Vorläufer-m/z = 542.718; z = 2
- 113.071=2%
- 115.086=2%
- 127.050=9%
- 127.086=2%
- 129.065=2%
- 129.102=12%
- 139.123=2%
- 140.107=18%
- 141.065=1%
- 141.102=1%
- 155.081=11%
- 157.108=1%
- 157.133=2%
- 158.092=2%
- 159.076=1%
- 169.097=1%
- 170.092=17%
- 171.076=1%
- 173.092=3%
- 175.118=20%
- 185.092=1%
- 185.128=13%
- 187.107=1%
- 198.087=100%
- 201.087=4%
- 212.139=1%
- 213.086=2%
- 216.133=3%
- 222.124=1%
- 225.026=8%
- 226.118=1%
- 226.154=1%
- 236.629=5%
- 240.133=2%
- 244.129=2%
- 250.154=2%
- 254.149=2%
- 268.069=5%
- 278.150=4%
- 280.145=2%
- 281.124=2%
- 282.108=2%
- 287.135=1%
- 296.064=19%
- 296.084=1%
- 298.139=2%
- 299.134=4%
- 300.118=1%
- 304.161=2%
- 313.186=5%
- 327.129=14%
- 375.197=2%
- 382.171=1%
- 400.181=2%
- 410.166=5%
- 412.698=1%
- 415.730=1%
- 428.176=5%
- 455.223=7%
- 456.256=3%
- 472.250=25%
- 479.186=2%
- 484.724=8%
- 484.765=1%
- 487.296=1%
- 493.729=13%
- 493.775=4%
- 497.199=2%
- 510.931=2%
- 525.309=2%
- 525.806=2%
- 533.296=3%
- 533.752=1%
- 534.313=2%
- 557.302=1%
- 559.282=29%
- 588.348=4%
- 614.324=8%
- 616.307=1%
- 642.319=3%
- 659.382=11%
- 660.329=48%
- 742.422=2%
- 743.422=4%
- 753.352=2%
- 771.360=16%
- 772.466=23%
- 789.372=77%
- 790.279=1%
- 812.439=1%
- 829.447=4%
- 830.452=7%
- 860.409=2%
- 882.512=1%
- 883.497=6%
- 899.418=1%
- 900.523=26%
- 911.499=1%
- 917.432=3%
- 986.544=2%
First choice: S(ph)GAETSPAER - confident, 99%
Monoisotopic mass: 1083.4234 Da | Backbone bonds with an ion: 9 of 9 | Precursor neutral mass: 1083.421 Da | Stretches of unproven order: none
Annotation: 175.118: y1 +R, 304.161: y2 +E, 375.197: y3 +A, 472.250: y4 +P, 559.282: y5 +S, 280.145: y5 2+, 660.329: y6 +T, 789.372: y7 +E, 860.409: y8 +A, 917.432: y9 +G, 225.026: b2 +S(ph)G, 296.064: b3 +A, 157.108: y1-H2O, 158.092: y1-NH3, 287.135: y2-NH3, 455.223: y4-NH3, 642.319: y6-H2O, 771.360: y7-H2O, 899.418: y9-H2O, 127.050: b2-H3PO4, 198.087: b3-H3PO4, 327.129: b4-H3PO4, 428.176: b5-H3PO4, 268.069: a3, 493.729: precursor-H3PO4 2+, 129.065: int. GA, 141.102: int. PA-CO, 169.097: int. PA, 173.092: int. AE-CO, 185.092: int. SP, 201.087: int. AE, 298.139: int. PAE

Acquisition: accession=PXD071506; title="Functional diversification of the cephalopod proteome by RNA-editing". Species in the dataset: Homo sapiens and Doryteuthis pealeii. Protease for the digest: trypsin. MS instrument: Orbitrap Exploris 480 | fragmentation: HCD.